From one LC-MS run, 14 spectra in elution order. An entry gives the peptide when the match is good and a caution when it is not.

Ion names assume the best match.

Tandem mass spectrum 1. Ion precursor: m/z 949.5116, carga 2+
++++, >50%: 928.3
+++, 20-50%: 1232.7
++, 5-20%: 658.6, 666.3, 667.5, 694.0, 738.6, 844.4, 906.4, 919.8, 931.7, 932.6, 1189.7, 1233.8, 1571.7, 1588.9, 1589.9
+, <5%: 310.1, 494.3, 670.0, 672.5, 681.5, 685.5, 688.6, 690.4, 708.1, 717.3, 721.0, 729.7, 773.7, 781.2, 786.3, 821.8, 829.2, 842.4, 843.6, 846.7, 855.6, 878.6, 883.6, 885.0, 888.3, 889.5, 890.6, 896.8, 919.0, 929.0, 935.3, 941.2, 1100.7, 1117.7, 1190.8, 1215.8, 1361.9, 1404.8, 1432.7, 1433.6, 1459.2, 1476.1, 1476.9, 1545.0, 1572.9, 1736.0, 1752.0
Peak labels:
ion	m/z
y(4)	494.3
y(6) +TA	666.3
b(10)	1117.7
b(11) +D	1232.7
b(13) +TA	1404.8
b(14)^2+ +A	738.6
b(15) +I	1588.9
b(16) +Y	1752.0
b(10)-NH3	1100.7
b(11)-NH3	1215.8
b(11) 13C	1233.8
b(15) 13C	1589.9
Best hit: AAIK[+43.0058]NGYRSIDTAAIYK
Certainty: 0.80
Close rivals: other (0.20)
Measured neutral mass: 1897.009 Da

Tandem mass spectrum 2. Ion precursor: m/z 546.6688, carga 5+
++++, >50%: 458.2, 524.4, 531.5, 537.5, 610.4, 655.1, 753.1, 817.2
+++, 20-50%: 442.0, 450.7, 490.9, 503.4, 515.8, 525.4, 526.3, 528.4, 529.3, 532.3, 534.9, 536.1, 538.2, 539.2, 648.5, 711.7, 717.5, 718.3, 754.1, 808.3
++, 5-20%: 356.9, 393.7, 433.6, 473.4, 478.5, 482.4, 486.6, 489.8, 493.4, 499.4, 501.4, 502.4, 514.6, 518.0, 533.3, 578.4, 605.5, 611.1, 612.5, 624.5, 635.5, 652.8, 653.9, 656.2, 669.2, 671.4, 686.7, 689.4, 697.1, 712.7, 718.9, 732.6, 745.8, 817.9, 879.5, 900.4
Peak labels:
ion	m/z
y(11)^2+	717.5
y(12)^2+ +A	753.1
y(13)^2+ +Q	817.2
y(15)^3+ +PV	610.4
b(6)	671.4
b(7)^2+ +D	393.7
b(8) +N	900.4
b(8)^2+	450.7
b(9)^2+ +P	499.4
b(12)^2+ or y(16)^3+	648.5
Best hit: ATRVNEDNPVQAWINHDQNLHEK picked at isotope +1
Certainty: 0.90
PTMs: none
Calculated mass: 2727.3113 Da
Taxon: Bacillus subtilis
Measured neutral mass: 2728.308 Da (M+1 peak)

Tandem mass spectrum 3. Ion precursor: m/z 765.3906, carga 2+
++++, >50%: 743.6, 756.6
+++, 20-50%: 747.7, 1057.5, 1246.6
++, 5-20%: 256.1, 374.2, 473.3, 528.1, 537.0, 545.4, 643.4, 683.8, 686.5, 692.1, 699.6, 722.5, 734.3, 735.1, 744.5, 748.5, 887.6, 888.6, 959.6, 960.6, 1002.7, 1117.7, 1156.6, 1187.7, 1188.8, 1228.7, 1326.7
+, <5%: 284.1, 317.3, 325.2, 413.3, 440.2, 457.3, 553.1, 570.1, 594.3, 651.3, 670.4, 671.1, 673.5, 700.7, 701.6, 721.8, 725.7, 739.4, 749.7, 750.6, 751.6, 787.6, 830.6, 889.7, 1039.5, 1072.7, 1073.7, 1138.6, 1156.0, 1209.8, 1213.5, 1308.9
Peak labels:
ion	m/z
y(3) +LGK	317.3
y(4) +G	374.2
y(5) +V	473.3
y(7) +NV	686.5
y(9) +GS	830.6
y(10) +G	887.6
y(11) +D	1002.7
y(12) +D	1117.7
y(13) +E	1246.6
b(3) +[+57.0215]-IIE	413.3
b(5) +DD	643.4
b(10)	1057.5
b(11) +V	1156.6
b(12) +G	1213.5
b(13) +L	1326.7
y(13)-H2O	1228.7
b(7)-H2O	739.4
b(10)-H2O	1039.5
b(11)-H2O	1138.6
parent-H2O^2+	756.6
Best hit: [+57.0215]-IIEDDGGSNVVGLGK
Certainty: 0.70
Close rivals: other (0.30)
Measured neutral mass: 1528.767 Da

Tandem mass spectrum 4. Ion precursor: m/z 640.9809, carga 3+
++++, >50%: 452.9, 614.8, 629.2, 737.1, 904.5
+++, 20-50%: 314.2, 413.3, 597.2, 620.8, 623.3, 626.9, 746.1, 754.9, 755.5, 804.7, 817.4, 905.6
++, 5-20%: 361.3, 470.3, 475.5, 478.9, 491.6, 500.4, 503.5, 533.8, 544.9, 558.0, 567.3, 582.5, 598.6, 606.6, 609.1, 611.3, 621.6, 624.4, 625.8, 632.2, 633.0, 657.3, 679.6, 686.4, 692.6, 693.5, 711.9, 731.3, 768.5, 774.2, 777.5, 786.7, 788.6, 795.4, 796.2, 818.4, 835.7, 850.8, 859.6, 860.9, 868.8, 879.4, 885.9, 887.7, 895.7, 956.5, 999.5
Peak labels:
ion	m/z
y(3) +TLK	361.3
y(6) +GFN	679.6
y(8) +PQ	904.5
y(8)^2+	452.9
y(9)^2+ +T	503.5
y(11)^2+ +AS	582.5
y(14)^2+ +SEE	754.9
y(15)^2+ +V	804.7
y(16)^2+ +Q	868.8
b(3) +[+43.0058]-AAQ	314.2
b(4) +V	413.3
b(6) +SE	629.2
b(11)^2+	558.0
b(10)-H2O	999.5
b(5) or b(10)-H2O^2+	500.4
y(8) 13C	905.6
Best hit: [+43.0058]-AAQVSEEASTPQGFNTLK
Certainty: 0.90
PTMs: carbamylation on the N-terminus
Calculated mass: 1919.9225 Da
Taxon: Bacillus subtilis
Measured neutral mass: 1919.921 Da

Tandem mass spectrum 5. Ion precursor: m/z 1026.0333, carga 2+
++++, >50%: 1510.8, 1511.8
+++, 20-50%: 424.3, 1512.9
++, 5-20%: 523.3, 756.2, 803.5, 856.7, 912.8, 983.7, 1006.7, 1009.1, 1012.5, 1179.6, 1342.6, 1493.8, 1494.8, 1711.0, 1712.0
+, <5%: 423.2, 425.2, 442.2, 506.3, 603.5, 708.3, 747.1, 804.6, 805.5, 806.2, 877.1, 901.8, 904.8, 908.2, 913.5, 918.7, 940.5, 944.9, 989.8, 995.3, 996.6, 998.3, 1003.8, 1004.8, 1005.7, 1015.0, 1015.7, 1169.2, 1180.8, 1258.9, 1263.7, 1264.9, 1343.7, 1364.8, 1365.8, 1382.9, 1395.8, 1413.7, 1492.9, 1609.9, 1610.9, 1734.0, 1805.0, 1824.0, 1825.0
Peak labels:
ion	m/z
y(5)	603.5
y(7) +AE	803.5
y(8) +D	918.7
y(10) +FN	1179.6
y(11) +Y	1342.6
y(12) +A	1413.7
y(13) +P	1510.8
y(13)^2+	756.2
y(14) +V	1609.9
y(14)^2+	805.5
y(15) +T	1711.0
y(16) +I	1824.0
y(16)^2+	912.8
b(4)	442.2
y(13)-H2O	1492.9
y(13)-NH3	1493.8
b(4)-H2O	424.3
b(5)-H2O	523.3
b(4)-H2O 13C	425.2
y(7) 13C	804.6
y(10) 13C	1180.8
y(11) 13C	1343.7
y(13)-NH3 13C	1494.8
y(13) 13C	1511.8
y(14) 13C	1610.9
y(15) 13C	1712.0
y(16) 13C	1825.0
Best hit: [+57.0215]-AVITVPAYFNDAERQATK
Certainty: 0.70
Close rivals: other (0.30)
Measured neutral mass: 2050.052 Da

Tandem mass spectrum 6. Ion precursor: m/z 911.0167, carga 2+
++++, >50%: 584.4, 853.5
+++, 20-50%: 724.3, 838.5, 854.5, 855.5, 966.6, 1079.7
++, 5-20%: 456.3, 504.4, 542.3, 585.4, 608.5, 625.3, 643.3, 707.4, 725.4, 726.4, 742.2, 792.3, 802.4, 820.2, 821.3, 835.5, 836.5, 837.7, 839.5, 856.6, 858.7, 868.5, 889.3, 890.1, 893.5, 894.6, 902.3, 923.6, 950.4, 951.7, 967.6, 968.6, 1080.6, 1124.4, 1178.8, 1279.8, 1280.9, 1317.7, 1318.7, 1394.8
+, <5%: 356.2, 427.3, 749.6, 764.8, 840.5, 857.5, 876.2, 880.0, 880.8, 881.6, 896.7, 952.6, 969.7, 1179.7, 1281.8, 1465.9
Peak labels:
ion	m/z
y(5)	584.4
y(8) +PGD	853.5
y(9) +L	966.6
y(10) +L	1079.7
y(11) +V	1178.8
y(12) +T	1279.8
y(13) +D	1394.8
y(14) +A	1465.9
b(4)	427.3
b(5) +D	542.3
b(6) +T	643.3
b(7) +V	742.2
b(8) +L	855.5
b(9) +L	968.6
y(8)-H2O	835.5
b(6)-H2O	625.3
b(7)-H2O	724.3
b(8)-NH3	838.5
b(13)-NH3	1317.7
y(5) 13C	585.4
b(8)-NH3 13C	839.5
y(8) 13C	854.5
b(8) 13C	856.6
y(9) 13C	967.6
b(9) 13C	969.7
y(10) 13C	1080.6
y(11) 13C	1179.7
y(12) 13C	1280.9
b(13)-NH3 13C	1318.7
Best hit: [+57.0215]-GQIADTVLLPGDPLRAK
Certainty: 0.65
Close rivals: other (0.35)
Measured neutral mass: 1820.019 Da

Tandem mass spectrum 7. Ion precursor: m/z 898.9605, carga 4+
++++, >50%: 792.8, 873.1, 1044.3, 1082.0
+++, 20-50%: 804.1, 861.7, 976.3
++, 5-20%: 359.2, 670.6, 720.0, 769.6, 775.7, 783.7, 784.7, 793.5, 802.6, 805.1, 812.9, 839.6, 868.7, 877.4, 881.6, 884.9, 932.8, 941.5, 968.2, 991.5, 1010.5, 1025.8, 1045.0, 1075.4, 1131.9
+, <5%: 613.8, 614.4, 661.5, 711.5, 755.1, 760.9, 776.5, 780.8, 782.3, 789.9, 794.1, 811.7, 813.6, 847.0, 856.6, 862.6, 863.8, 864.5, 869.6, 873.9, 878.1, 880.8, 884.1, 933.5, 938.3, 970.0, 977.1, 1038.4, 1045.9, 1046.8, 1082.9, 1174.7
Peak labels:
ion	m/z
y(7)	839.6
y(13)^2+	775.7
y(14)^2+ +G	804.1
y(15)^2+ +D	861.7
y(17)^2+ +AA	932.8
y(18)^2+ +S	976.3
y(19)^2+ +V	1025.8
y(20)^2+ +V	1075.4
y(22)^3+ +IL	792.8
Best hit: [+57.0215]-NMITGAAQMDGAILVVSAADGPMPQTREHILLSK
Certainty: 0.20
Close rivals: NMITGAAQM[+57.0215]DGAILVVSAADGPMPQTREHILLSK (0.10); NMITGAAQMD[+57.0215]GAILVVSAADGPMPQTREHILLSK (0.05); other (0.65)
These differ only in where the modification sits.
Measured neutral mass: 3591.813 Da

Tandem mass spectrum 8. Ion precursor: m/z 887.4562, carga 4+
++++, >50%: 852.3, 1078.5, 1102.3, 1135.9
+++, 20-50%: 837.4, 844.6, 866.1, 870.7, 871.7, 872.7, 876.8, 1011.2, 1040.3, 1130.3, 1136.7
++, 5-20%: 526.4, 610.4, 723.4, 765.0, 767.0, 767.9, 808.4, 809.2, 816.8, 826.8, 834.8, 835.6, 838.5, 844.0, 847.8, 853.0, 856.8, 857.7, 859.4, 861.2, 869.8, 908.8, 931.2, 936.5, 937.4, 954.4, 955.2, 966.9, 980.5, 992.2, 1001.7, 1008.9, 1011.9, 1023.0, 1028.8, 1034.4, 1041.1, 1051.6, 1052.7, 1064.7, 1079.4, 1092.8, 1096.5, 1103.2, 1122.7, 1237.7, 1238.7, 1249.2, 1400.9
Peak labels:
ion	m/z
y(6)	723.4
y(7) +N	837.4
y(8) +V	936.5
y(10) +AD	1122.7
y(11) +D	1237.7
y(15)^2+	844.0
y(19)^2+	1064.7
y(26)^3+	954.4
y(28)^3+ +GI	1011.2
y(29)^3+ +S	1040.3
y(30)^3+ +D	1078.5
y(31)^3+ +A	1102.3
y(32)^3+ +T	1135.9
b(15)^2+	767.0
b(16)^2+ +V	816.8
b(18)^2+ +QT	931.2
b(19)^2+ +A	966.9
b(10)^2+ or y(9)^2+	526.4
y(5) or b(12)^2+	610.4
y(9) or b(10)	1051.6
y(7) 13C	838.5
Best hit: [+43.0058]-VTADSGIHARPATVLVQTASKYDADVNLEYNGK
Certainty: 0.45
Close rivals: other (0.55)
Measured neutral mass: 3545.796 Da

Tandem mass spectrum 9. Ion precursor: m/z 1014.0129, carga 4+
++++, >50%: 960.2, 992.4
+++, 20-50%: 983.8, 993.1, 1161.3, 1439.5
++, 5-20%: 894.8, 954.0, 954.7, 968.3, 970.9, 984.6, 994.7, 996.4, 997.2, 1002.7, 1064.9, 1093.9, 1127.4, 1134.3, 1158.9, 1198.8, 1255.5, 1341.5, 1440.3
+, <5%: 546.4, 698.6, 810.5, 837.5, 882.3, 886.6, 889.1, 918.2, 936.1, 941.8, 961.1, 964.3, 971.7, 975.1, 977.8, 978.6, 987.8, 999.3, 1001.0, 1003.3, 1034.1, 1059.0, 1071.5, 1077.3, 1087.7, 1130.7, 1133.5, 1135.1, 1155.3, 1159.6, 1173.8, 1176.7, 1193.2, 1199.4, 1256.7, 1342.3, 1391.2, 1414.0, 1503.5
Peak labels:
ion	m/z
y(21)^2+	1134.3
y(25)^2+	1341.5
y(27)^2+ +PV	1439.5
y(27)^3+	960.2
y(28)^3+ +A	983.8
y(29)^2+ +G	1503.5
y(29)^3+	1002.7
y(30)^3+ +W	1064.9
y(31)^3+ +S	1093.9
y(32)^3+ +T	1127.4
y(33)^3+ +T	1161.3
b(11)	1176.7
b(19)^2+	994.7
b(11)-NH3	1159.6
Best hit: [+43.0058]-SSNKLTTSWGAPVGDNQNSMTAGSRGPTLIQDVHLLEK
Certainty: 0.25
Close rivals: SSNK[+43.0058]LTTSWGAPVGDNQNSMTAGSRGPTLIQDVHLLEK (0.05); other (0.70)
These differ only in where the modification sits.
Measured neutral mass: 4052.022 Da

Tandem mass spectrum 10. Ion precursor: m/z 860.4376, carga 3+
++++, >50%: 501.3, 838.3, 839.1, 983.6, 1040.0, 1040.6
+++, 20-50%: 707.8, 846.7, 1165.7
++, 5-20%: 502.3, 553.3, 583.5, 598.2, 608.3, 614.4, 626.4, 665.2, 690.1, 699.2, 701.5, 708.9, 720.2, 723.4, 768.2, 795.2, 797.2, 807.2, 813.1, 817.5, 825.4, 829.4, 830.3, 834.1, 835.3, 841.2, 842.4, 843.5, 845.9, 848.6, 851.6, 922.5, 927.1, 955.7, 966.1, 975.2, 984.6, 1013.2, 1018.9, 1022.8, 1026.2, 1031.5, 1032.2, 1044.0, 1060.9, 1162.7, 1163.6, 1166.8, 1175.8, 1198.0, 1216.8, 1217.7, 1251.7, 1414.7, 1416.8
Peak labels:
ion	m/z
y(4)	501.3
y(5) +L	614.4
y(7) +DL	842.4
y(10) +PII	1165.7
y(10)^2+	583.5
y(11)^2+ +Y	665.2
b(7)	723.4
b(8) +D	838.3
b(12)	1251.7
b(12)^2+	626.4
b(13) +Y	1414.7
b(13)^2+	707.8
b(15)^2+ +PI	813.1
b(17)^2+ +ID	927.1
b(18)^2+ +L	983.6
b(19)^2+ +L	1040.0
b(11)-H2O^2+	553.3
y(4) 13C	502.3
y(10) 13C	1166.8
Best hit: [+57.0215]-GAHSAEIDPSTQYPIIDLLPEQK
Certainty: 0.40
Close rivals: GAH[+57.0215]SAEIDPSTQYPIIDLLPEQK (0.10); other (0.50)
These differ only in where the modification sits.
Measured neutral mass: 2578.291 Da

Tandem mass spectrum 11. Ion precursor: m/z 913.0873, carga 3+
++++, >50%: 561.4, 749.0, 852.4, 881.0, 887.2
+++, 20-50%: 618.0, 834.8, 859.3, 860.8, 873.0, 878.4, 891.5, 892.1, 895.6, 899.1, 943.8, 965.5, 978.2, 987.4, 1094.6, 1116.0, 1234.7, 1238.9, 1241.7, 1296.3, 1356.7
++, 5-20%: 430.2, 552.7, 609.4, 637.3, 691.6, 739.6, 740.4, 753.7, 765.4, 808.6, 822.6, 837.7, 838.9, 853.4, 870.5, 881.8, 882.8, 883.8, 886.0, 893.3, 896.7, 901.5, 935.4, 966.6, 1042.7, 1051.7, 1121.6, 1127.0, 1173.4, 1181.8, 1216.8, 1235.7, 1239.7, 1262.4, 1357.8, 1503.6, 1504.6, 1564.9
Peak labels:
ion	m/z
y(5)	637.3
y(6) +Q	765.4
y(7) +S	852.4
y(8) +L	965.5
y(9) +E	1094.6
y(10) +F	1241.7
y(11) +D	1356.7
y(12) +F	1503.6
b(9)	1121.6
b(10) +I	1234.7
b(10)^2+	618.0
b(11)^2+ +F	691.6
b(12)^2+ +D	749.0
b(13)^2+ +F	822.6
b(14)^2+ +E	887.2
b(15)^2+ +L	943.8
b(19)^2+	1173.4
b(20)^2+ +M	1238.9
b(21)^2+ +D	1296.3
b(10)-H2O	1216.8
b(16)-H2O^2+	978.2
b(9)^2+ or b(4)-H2O	561.4
y(7) 13C	853.4
y(8) 13C	966.6
b(10) 13C	1235.7
y(11) 13C	1357.8
y(12) 13C	1504.6
Best hit: [+43.0058]-EHRIIENADIFDFELSQEDMDK
Certainty: 0.40
Close rivals: other (0.60)
Measured neutral mass: 2736.240 Da

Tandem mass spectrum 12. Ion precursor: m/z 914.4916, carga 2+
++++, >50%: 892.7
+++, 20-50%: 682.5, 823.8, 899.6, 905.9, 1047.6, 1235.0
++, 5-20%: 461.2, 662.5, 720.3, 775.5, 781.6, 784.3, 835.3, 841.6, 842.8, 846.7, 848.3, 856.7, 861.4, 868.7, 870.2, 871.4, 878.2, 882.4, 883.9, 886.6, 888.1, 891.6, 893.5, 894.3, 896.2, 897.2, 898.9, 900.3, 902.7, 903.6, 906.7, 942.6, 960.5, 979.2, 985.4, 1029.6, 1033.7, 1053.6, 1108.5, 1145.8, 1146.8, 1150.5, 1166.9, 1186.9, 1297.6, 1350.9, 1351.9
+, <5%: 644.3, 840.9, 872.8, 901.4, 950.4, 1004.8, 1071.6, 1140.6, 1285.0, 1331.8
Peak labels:
ion	m/z
y(6)	662.5
y(7) +I	775.5
y(8) +A	846.7
y(9) +G	903.6
y(10) +G	960.5
y(11) +S	1047.6
y(12) +V	1146.8
y(14) +NA	1331.8
b(6)	682.5
b(7) +V	781.6
b(8) +S	868.7
b(11) +GGA	1053.6
b(12) +I	1166.9
y(6)-H2O	644.3
y(9)-NH3	886.6
y(10)-H2O	942.6
y(11)-H2O	1029.6
Best hit: [+43.0058]-QIIVNAVSGGAIDTDALK
Certainty: 0.40
Close rivals: other (0.60)
Measured neutral mass: 1826.969 Da

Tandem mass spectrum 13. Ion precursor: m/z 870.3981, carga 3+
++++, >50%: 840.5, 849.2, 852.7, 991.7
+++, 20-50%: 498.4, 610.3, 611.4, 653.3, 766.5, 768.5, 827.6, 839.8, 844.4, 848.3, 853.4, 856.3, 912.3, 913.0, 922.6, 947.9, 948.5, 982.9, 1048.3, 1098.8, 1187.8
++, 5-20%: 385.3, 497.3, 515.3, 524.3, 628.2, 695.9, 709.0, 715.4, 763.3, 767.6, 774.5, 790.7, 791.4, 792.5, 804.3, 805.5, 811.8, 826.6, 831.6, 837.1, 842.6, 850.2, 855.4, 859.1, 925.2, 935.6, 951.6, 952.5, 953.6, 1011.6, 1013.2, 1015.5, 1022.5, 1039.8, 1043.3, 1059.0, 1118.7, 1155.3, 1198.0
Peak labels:
ion	m/z
y(4)	524.3
y(5) +E	653.3
y(6) +L	766.5
y(8) +NA	951.6
y(15)^2+	840.5
y(17)^2+ +SG	912.3
y(18)^2+ +A	947.9
y(19)^2+ +S	991.7
y(20)^2+ +I	1048.3
y(21)^2+ +T	1098.8
y(22)^2+ +I	1155.3
b(5)	515.3
b(6) +I	628.2
b(7) +S	715.4
b(19)^2+	922.6
b(5)-H2O	497.3
b(6)-H2O	610.3
b(8)-H2O	768.5
b(9)-H2O	855.4
y(6) 13C	767.6
Best hit: [+43.0058]-GAEITISASGADENDALNALEETM[+15.9949]K
Certainty: 0.80
Close rivals: other (0.20)
Measured neutral mass: 2608.172 Da

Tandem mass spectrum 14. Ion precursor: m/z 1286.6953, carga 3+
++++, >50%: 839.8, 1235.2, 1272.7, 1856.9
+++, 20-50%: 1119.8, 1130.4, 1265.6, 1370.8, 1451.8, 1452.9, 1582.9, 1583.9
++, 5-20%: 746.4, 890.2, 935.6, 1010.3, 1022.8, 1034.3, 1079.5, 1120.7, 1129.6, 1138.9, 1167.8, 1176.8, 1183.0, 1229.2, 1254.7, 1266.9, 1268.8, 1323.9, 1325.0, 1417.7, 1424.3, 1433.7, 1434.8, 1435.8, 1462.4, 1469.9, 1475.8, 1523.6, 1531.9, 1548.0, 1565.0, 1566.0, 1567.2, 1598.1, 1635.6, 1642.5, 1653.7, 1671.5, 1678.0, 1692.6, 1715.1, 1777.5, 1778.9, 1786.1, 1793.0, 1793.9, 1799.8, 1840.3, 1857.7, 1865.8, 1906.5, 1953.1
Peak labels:
ion	m/z
y(6)	746.4
y(10)	1265.6
y(12) +GE	1451.8
y(14) +LI	1678.0
y(14)^2+	839.8
y(15) +D	1793.0
y(17)^2+ +IL	1010.3
y(26)^2+	1462.4
y(29)^2+ +LLR	1653.7
b(8)	935.6
b(10) +AL	1119.8
b(11) +G	1176.8
b(12) +F	1323.9
b(15) +GSD	1582.9
b(18) +QEI	1953.1
b(33)^2+	1856.9
b(28)-H2O^2+	1548.0
y(19)^2+ or b(21)-H2O^2+	1138.9
b(15)-H2O or y(13)	1565.0
b(10) 13C	1120.7
b(12) 13C	1325.0
y(12) 13C	1452.9
b(15) 13C	1583.9
Best hit: [+43.0058]-LPVTVLLRALGFGSDQEILDLIGENEYLRNTLDK
Certainty: 0.35
Close rivals: other (0.65)
Measured neutral mass: 3857.064 Da

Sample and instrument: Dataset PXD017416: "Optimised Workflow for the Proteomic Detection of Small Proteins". Origin (species): Bacillus subtilis subsp. subtilis str. 168. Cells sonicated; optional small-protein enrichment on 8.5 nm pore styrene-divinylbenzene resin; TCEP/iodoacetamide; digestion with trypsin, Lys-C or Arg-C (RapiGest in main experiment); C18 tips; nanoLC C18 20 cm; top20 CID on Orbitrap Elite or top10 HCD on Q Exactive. Sample details: strain: 168 trp+; material: cells; extract: Lys-C digest; method: LTQ Orbitrap Elite, CID. Proteins were proteolysed with trypsin. Fragmentation by CID. Expect fragment mass errors of up to 0.5 m/z.